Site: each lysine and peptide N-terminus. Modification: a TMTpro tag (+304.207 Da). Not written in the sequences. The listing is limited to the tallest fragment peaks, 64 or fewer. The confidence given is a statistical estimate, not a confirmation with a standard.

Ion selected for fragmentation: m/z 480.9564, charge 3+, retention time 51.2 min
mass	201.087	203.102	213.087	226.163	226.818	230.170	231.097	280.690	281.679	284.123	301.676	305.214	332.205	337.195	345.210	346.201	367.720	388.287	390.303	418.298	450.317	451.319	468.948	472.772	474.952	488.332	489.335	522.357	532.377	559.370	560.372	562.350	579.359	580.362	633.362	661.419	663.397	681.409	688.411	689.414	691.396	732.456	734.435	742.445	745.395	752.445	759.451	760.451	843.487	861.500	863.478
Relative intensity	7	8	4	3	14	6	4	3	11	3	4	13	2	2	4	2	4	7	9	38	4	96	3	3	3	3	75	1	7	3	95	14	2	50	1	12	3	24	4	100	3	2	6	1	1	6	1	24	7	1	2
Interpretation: LAAEATEK
How sure: firm, 99%
Modified residues: only the fixed ones
Formula: C51[13C]14H111N11[15N]4O20
Precursor mass error: -0.5 ppm
Cleavages seen: 7 of 7
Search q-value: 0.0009
Organism: Bdellovibrio bacteriovorus
Assigned peaks:
201.087 internal AE
203.102 internal TE-CO
213.087 internal TE-H2O
226.163 y1++
231.097 internal TE
281.679 y2-H2O++
305.214 whole tag
332.205 y3-H2O++
367.720 y4-H2O++
390.303 a1
418.298 b1
451.319 y1
474.952 p-H2O+++
489.335 b2
532.377 a3
560.372 b3
562.350 y2-H2O
580.362 y2
661.419 a4
663.397 y3-H2O
681.409 y3
689.414 b4
732.456 a5
734.435 y4-H2O
742.445 b5-H2O
752.445 y4
760.451 b5
843.487 b6-H2O
861.500 b6
863.478 y5-H2O

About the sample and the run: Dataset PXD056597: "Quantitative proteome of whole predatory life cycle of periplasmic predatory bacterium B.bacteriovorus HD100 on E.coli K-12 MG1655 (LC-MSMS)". Species of origin: Bdellovibrio bacteriovorus HD100. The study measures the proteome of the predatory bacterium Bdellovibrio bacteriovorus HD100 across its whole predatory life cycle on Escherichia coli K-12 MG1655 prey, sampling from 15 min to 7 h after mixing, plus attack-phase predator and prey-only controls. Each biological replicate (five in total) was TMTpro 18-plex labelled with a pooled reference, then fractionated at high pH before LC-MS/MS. The digest was prepared with trypsin. For these measurements the instrument was Orbitrap Fusion Lumos.